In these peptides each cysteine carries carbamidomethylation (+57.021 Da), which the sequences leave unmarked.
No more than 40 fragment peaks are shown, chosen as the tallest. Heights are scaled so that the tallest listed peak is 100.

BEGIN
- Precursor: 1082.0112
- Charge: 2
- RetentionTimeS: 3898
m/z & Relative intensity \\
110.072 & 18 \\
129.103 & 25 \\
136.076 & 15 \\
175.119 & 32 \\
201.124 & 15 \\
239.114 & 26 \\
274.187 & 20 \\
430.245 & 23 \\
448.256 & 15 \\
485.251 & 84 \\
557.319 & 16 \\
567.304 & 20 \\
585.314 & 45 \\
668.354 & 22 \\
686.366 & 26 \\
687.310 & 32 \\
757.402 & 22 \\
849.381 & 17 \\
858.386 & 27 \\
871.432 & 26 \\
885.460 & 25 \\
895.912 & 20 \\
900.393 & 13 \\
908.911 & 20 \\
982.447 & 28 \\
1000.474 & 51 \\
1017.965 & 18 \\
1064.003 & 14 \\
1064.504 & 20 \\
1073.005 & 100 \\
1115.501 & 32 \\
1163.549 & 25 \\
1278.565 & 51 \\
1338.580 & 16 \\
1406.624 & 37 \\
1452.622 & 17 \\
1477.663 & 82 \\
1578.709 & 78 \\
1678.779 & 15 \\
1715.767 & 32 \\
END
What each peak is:
175.119 → y1
485.251 → y3
687.310 → y5
871.432 → y7
1000.474 → y8
1115.501 → y9
1278.565 → y10
1406.624 → y11
1477.663 → y12
1578.709 → y13
1715.767 → y14
858.386 → y14^2
908.911 → y15^2
982.447 → y16^2
1017.965 → y17^2
448.256 → b4
585.314 → b5
686.366 → b6
757.402 → b7
885.460 → b8
1163.549 → b10
1678.779 → b15
849.381 → y14-H2O^2
900.393 → y15-NH3^2
430.245 → b4-H2O
567.304 → b5-H2O
668.354 → b6-H2O
557.319 → a5
1073.005 → parent-H2O^2
201.124 → int. IS
239.114 → int. TH
110.072 → imm H
136.076 → imm Y
Call: KAFTHTAQYDEAISDYFR
Confidence: 0.99
Molecular formula: C98H139N25O31
Calculated monoisotopic mass: 2162.0069 Da
Mass error: +0.4 ppm
Backbone bonds with an ion: 14 of 17
From protein: Bifunctional purine biosynthesis protein ATIC (ATIC, P31939)
Location: 177-194
Observed mass: 2162.008 Da

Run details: Origin (species): Homo sapiens. Sample conditions: material: bladder tissue; method: LC-MS/MS, Q Exactive HF. Fragmentation used: HCD.